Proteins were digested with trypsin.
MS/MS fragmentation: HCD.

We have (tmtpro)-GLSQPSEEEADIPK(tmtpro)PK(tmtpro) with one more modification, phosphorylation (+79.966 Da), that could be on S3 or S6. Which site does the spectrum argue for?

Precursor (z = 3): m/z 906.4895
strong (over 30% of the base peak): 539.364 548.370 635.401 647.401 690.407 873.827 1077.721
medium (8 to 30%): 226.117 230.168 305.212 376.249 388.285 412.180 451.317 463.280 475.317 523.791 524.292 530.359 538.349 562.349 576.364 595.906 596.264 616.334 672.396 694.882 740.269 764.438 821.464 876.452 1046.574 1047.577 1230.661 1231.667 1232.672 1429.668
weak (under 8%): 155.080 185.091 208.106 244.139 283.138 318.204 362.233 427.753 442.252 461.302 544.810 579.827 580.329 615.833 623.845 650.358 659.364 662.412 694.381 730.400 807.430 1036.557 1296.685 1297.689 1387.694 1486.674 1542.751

Fits S6, not S3: b3 at 562.349 and b4 at 690.407. The peptide is (tmtpro)-GLSQPS(ph)EEEADIPK(tmtpro)PK(tmtpro), with the modification on S6.

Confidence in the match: 99%
Peak annotations: 451.317 y1, 548.370 y2, 1077.721 y4, 539.364 y4^2, 595.906 y5^2, 362.233 b1, 475.317 b2, 562.349 b3, 690.407 b4, 530.359 y2-H2O, 672.396 b4-H2O, 1429.668 b11-H3PO4, 1542.751 b12-H3PO4, 1036.557 b14-H3PO4^2, 662.412 a4, 873.827 prec-H3PO4^3, 305.212 cleaved tag